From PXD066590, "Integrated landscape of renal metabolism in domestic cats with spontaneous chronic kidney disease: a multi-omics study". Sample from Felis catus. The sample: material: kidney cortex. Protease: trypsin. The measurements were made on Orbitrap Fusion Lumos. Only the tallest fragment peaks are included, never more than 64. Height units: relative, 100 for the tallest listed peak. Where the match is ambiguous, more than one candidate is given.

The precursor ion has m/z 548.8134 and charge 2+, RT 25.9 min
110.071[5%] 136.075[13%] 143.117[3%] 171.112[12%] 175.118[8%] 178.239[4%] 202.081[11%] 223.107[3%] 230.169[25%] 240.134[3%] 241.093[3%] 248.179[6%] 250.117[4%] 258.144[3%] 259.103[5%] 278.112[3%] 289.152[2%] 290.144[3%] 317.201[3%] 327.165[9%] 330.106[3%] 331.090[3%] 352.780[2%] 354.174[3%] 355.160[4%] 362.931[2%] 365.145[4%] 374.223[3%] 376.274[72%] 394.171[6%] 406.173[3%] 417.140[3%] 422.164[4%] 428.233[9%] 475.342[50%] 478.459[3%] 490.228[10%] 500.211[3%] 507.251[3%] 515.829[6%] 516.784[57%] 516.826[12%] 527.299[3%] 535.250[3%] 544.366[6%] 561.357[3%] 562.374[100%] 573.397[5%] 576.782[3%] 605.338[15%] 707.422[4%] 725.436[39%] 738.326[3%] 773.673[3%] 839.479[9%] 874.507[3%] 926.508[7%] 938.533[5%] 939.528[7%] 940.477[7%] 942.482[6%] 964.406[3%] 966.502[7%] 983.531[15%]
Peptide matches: {"IGSNYSVK[TMT6plex]": "99%"}
Modifications: a TMT 6/10/11-plex tag on K8 | Calculated mass: 1095.6127 Da | Explained intensity: 64% | Bond coverage: 7 of 7 | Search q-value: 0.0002 | Organism: Felis catus | Order not fixed by the main ion series: none
Annotation:
136.075 imm. Y
143.117 a2
171.112 b2
202.081 int. SN
230.169 whole tag
240.134 b3-H2O
241.093 int. GSN-H2O
250.117 int. NY-CO
258.144 b3
259.103 int. GSN
278.112 int. NY
354.174 b4-H2O
355.160 b4-NH3
365.145 int. SNY
376.274 y1
422.164 int. GSNY
475.342 y2
507.251 a5
535.250 b5
544.366 y3-H2O
562.374 y3
707.422 y4-H2O
725.436 y4
839.479 y5
926.508 y6
966.502 y7-NH3
983.531 y7